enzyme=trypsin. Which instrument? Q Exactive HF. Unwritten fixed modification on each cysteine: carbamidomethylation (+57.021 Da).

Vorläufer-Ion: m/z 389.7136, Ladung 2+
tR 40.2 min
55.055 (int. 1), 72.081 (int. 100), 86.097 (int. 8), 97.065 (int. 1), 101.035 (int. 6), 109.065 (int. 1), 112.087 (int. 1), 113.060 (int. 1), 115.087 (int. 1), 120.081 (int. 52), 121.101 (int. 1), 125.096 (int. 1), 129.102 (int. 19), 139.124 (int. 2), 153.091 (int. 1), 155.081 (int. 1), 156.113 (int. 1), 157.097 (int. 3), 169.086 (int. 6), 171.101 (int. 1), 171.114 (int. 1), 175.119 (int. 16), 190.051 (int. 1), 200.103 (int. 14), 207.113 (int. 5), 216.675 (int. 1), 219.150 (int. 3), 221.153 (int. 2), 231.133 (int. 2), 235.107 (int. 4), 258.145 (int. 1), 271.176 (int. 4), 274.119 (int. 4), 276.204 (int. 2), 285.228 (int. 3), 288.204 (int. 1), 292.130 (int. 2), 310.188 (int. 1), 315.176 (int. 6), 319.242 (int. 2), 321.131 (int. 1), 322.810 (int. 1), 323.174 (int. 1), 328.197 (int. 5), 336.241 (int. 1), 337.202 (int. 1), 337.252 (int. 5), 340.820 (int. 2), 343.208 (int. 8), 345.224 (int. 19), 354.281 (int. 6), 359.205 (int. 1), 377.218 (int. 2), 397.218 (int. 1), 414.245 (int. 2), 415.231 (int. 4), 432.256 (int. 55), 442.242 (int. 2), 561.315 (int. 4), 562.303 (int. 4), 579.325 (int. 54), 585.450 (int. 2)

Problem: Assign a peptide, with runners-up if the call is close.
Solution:
1. [+43.0058]-GVFSGLR: 0.85
2. none of these: 0.15

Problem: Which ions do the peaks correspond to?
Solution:
m/z 72.081: imm V
m/z 86.097: imm L/I
m/z 101.035: b1
m/z 112.087: imm R-NH3
m/z 120.081: imm F
m/z 171.114: internal GL
m/z 175.119: y1
m/z 200.103: b2
m/z 207.113: internal FS-CO
m/z 235.107: internal FS
m/z 258.145: internal SGL
m/z 271.176: y2-NH3
m/z 274.119: internal FSG-H2O
m/z 288.204: y2
m/z 292.130: internal FSG
m/z 328.197: y3-NH3
m/z 345.224: y3
m/z 414.245: y4-H2O
m/z 415.231: y4-NH3
m/z 432.256: y4
m/z 561.315: y5-H2O
m/z 562.303: y5-NH3
m/z 579.325: y5

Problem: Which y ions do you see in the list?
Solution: y1, y2, y3, y4 and y5.

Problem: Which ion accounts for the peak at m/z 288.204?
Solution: m/z 288.204, ion y2, the last 2 residues (LR), charge 1+.

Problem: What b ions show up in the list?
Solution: b1 and b2.

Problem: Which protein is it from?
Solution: Amine oxidase [copper-containing] 2 (Aoc2, Q812C9), residues 337 to 343; the same sequence is also encoded elsewhere (other genes: 1).